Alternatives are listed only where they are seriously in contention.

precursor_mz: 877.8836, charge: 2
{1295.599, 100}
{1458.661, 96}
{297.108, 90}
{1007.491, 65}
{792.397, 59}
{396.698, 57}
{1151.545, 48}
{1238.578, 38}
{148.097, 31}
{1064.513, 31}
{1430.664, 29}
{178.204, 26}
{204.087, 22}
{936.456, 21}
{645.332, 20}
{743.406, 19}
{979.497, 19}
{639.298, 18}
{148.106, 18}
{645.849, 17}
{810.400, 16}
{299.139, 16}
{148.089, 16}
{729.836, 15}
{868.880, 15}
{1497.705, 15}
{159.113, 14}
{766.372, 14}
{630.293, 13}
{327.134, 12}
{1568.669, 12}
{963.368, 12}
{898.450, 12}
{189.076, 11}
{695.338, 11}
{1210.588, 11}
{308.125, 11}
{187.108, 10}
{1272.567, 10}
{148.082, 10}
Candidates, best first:
1. SVSRTNFSGAGSSGYYD, firm, 99%
Formula: C74H107N21O29
Calculated mass: 1753.7544 Da
Cleavages seen: 10 of 16
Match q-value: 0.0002
Neutral mass: 1753.753 Da
Matched peaks:
m/z 1295.599: b14+
m/z 1458.661: b15+
m/z 297.108: y2+
m/z 1007.491: b10+
m/z 792.397: b7+
m/z 1151.545: b12+
m/z 1238.578: b13+
m/z 1064.513: b11+
m/z 1430.664: a15+
m/z 936.456: b9+
m/z 645.332: b6+
m/z 979.497: a10+
m/z 639.298: b14-H2O++
m/z 299.139: int(YY-CO)
m/z 729.836: b15++
m/z 868.880: prec-H2O++
m/z 159.113: a2+
m/z 327.134: int(YY)
m/z 1568.669: y15+
m/z 963.368: y10+
m/z 1210.588: a13+
m/z 308.125: int(SGY)
m/z 187.108: b2+

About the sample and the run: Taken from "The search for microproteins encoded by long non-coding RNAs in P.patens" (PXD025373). Organism(s): Physcomitrium patens. Experimental condition: material: gametophore; extract: endogenous peptides. A protease was not used on the sample before the peptides were measured. Fragmentation: HCD; instrument: Q Exactive HF.